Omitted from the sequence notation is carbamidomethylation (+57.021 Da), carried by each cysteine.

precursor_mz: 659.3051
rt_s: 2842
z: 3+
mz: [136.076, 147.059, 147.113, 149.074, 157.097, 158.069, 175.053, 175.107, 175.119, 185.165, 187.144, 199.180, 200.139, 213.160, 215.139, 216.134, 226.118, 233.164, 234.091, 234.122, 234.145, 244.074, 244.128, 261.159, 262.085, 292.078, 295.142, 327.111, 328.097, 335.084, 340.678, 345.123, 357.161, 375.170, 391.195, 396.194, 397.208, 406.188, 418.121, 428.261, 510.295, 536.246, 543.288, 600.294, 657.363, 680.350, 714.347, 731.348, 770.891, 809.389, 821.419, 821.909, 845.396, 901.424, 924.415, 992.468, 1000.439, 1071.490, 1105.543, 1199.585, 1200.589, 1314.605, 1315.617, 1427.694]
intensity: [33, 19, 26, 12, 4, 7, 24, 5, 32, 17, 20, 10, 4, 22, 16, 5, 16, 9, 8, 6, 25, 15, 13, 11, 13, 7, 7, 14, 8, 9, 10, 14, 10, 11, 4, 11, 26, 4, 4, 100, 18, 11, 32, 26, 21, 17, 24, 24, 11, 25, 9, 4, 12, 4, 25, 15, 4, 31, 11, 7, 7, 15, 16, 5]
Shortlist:
* [Carbamyl]-MCTLIDKFDEHDGPVR, 0.99
Formula: C83H130N24O28S2 | Calculated mass: 1974.8928 Da | Explained intensity: 60% | Backbone bonds with an ion: 13 of 15 | Species: Homo sapiens | Order not fixed by the main ion series: G13-V15
Fragment ions: 147.06: a1+, 175.05: b1+, 175.12: y1+, 187.14: int(TL-CO), 215.14: int(TL), 216.13: int(DK-CO), 234.09: int(CT-CO), 244.07: int(CT-H2O), 244.13: int(DK), 262.09: int(CT), 335.08: b2+, 340.68: y6++, 357.16: int(CTL-H2O), 375.17: int(CTL), 391.20: int(DKF), 396.19: y7-H2O++, 418.12: b3-H2O+, 428.26: y4+, 536.25: y9++, 543.29: y5+, 600.29: y10++, 680.35: y6+, 714.35: y12++, 770.89: y13++, 809.39: y7+, 821.42: y14++, 901.42: y15++, 924.42: y8+, 1071.49: y9+, 1199.59: y10+, 1200.59: y10+ 13C, 1314.61: y11+, 1315.62: y11+ 13C, 1427.69: y12+

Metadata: Sample from Homo sapiens. Sample conditions: material: lung tissue; clinical group: lung squamous cell carcinoma tumor; method: label-free LC-MS/MS, Q Exactive, basic reversed-phase fractionation; fraction: bRPLC fraction 03. Enzymatic digestion was performed using trypsin. Tandem mass spectra were obtained by HCD.